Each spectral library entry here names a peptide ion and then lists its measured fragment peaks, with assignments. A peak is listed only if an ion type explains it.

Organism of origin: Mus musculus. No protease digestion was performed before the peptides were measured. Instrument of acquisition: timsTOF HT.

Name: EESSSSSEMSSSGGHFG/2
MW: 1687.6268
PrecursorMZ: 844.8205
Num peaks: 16
328.111 20 b3-H2O
346.126 30 b3
415.143 26 b4-H2O
433.155 34 b4
502.180 65 b5-H2O
561.243 35 y6
607.220 19 b6
648.277 68 y7
715.779 34 y15++
735.314 85 y8
805.276 18 b8-H2O
866.354 100 y9
995.390 24 y10
1151.422 15 y12-H2O
1169.447 38 y12
1256.471 27 y13
Conf.: 99%